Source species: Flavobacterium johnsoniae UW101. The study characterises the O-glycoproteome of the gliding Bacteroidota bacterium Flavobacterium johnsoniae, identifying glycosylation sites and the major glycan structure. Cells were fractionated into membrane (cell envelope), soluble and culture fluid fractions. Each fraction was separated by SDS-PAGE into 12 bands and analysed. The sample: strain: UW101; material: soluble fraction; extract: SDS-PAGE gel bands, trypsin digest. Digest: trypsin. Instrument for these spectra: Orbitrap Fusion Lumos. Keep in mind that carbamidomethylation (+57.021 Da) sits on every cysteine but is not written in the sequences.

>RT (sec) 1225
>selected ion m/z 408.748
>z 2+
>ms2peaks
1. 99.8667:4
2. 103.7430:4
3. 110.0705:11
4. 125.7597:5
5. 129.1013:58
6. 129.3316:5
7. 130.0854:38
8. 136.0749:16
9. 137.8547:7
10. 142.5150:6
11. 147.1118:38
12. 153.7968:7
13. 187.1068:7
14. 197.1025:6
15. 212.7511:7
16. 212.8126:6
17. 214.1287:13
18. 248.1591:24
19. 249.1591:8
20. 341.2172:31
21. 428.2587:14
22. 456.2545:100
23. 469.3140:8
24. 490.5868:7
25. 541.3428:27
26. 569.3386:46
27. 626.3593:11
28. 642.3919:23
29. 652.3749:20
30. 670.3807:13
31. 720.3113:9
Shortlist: {"GRLEITK": "highly likely"}
Formula: C35H65N11O11
Calculated mass: 815.4865 Da
Bonds covered: 4 of 6
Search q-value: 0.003
Protein match: YD repeat protein (Fjoh_0606, A5FMC0)
Protein's organism: Flavobacterium johnsoniae
Residues whose order the peaks leave open: G1-R2, L3-E4
Identified fragments: y(1) = 147.1118; y(2) = 248.1591; b(2) = 214.1287; b(4) = 456.2545; b(5) = 569.3386; b(6) = 670.3807; y(1)-H2O = 129.1013; y(1)-NH3 = 130.0854; b(2)-NH3 = 197.1025; b(6)-H2O = 652.3749; a(4) = 428.2587; a(5) = 541.3428; a(6) = 642.3919